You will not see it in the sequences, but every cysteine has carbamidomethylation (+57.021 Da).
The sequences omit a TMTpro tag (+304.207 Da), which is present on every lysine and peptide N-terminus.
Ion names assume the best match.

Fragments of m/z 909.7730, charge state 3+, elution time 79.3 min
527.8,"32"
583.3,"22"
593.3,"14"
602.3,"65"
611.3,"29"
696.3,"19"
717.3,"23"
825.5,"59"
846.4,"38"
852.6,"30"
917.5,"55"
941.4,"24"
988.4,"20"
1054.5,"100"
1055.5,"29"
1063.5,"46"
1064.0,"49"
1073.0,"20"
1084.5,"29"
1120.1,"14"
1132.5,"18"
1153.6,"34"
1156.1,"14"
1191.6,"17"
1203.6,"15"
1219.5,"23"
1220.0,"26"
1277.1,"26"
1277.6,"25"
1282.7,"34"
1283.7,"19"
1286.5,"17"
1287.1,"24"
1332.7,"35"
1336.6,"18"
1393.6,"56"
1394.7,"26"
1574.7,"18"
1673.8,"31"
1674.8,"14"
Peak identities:
- y6+, 602.3
- y7+ +D, 717.3
- y8+ +E, 846.4
- y9+ +A, 917.5
- y10+ +H, 1054.5
- y10++, 527.8
- y11+ +V, 1153.6
- y12+ +E, 1282.7
- y20++, 1073.0
- b2+ +YD, 583.3
- b3+ +L, 696.3
- b4+ +E, 825.5
- b5+ +Y, 988.4
- b7+ +GS, 1132.5
- b8+ +A, 1203.6
- b9+ +E, 1332.7
- b11+ +IE, 1574.7
- b12+ +V, 1673.8
- b14++ +HA, 941.4
- b16++ +ED, 1064.0
- b17++ +L, 1120.1
- b20++ +AAG, 1220.0
- b21++ +D, 1277.1
- y10+ iso1, 1055.5
- y12+ iso1, 1283.7
- b12+ iso1, 1674.8
Peptide call: YDLEYGSAEIEVHAEDLAAGDR
P(correct): 99%
Next best: none close
Protein: Adenine phosphoribosyltransferase (apt, A0A291Q492) | Order taken from the database: Y1-D2, G6-S7, A18-G20

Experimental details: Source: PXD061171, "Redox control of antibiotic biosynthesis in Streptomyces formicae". The sample analysed here came from Streptomyces formicae. Recorded for this sample: material: whole-cell biomass; medium: SFM agar; time: 5 days growth. The enzyme used for digestion was trypsin. Acquisition: CID on Orbitrap Eclipse. Fragment masses are of low resolution, good to about 0.5 m/z.